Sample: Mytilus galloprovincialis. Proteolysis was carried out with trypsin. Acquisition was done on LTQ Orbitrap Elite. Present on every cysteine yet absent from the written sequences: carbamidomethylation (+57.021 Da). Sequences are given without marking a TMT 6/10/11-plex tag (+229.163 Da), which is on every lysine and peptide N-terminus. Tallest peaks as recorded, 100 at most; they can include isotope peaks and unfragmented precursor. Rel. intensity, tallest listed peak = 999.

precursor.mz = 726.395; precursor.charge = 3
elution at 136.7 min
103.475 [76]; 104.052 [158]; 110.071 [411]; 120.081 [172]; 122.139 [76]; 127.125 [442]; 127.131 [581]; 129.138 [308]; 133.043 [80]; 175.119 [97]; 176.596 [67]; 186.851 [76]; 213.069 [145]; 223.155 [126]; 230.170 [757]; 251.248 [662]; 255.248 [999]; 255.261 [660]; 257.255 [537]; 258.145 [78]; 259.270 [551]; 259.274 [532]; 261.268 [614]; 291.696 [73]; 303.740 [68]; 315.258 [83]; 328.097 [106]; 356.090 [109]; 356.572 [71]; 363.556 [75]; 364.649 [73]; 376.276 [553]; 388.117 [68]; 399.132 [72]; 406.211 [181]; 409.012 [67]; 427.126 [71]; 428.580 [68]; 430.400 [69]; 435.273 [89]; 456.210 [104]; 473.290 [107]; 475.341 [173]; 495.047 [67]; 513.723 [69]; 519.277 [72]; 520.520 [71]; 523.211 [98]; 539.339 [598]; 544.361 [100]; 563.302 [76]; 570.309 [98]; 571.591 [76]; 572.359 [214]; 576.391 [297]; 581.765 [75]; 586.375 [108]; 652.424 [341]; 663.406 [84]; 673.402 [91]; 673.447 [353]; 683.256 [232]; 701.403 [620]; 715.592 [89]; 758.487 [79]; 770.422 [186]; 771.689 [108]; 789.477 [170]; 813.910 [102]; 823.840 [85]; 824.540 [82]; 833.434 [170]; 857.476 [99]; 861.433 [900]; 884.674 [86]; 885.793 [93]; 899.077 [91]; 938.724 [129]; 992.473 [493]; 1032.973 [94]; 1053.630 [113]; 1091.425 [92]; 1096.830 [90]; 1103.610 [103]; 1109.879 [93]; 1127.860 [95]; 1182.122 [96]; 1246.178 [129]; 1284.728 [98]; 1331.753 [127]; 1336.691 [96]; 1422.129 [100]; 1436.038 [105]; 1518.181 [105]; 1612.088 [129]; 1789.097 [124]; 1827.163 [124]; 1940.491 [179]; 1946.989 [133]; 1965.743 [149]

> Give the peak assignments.
m/z 104.052: immonium M
m/z 127.125: reporter ion
m/z 127.131: reporter ion
m/z 129.138: reporter ion
m/z 133.043: immonium C(cam)
m/z 230.170: cleaved tag
m/z 376.276: y1
m/z 473.290: b3
m/z 475.341: y2
m/z 544.361: a4
m/z 572.359: b4
m/z 576.391: y3
m/z 673.447: y4
m/z 701.403: b5
m/z 833.434: a6
m/z 861.433: b6
m/z 992.473: b7

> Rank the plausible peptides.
{"VSGVECMIVANDPTVK": 0.99}

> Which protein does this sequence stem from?
methylcrotonoyl-CoA carboxylase (MGAL_10B089608, A0A8B6HAN5), residues 128 to 143.

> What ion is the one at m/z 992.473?
The peak at m/z 992.473 is assigned to b7, which represents the first 7 residues (VSGVECM), charge 1+.

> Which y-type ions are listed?
y1, y2, y3 and y4.